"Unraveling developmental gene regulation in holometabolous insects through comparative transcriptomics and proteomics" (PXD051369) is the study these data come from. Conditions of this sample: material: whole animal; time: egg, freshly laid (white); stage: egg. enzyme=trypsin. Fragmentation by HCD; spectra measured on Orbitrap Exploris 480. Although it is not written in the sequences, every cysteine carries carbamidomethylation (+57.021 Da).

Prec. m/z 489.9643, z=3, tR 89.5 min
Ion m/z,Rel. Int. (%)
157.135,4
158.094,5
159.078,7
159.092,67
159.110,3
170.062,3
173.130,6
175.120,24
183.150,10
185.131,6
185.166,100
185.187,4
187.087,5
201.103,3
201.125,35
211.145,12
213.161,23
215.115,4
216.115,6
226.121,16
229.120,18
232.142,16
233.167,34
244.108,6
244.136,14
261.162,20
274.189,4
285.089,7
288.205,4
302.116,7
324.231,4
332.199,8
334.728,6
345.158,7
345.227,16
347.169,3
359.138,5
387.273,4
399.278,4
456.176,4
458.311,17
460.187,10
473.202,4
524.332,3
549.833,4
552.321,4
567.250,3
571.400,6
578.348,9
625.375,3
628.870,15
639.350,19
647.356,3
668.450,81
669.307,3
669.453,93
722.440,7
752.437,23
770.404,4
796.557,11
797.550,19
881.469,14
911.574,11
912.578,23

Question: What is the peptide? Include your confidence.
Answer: LVTGWDKPIIIGR
Assignment confidence: almost certain, 99%

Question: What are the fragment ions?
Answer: 185.17 a2, 668.45 y6, 159.09 imm. W, 201.13 int(VT), 175.12 y1, 213.16 b2, 458.31 y4, 232.14 y2, 345.23 y3, 211.15 int(PI), 911.57 y8, 460.19 int(TGWD), 183.15 int(PI-CO), 159.08 int(TG), 345.16 int(TGW), 302.12 int(WD), 216.12 int(GW-CO), 571.40 y5, 244.11 int(GW), 173.13 int(VT-CO), 334.73 y6^2+, 158.09 y1-NH3, 359.14 int(GWD), 215.12 y2-NH3, 324.23 int(PII)

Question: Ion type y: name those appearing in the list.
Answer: y1, y2, y3, y4, y5, y6 and y8.

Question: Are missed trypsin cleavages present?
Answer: No missed sites.

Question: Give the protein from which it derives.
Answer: Isocitrate dehydrogenase [NADP] (692823, Q2F681), residues 119 to 131 (not unique: other genes encoding it, 1).

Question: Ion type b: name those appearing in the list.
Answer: b2.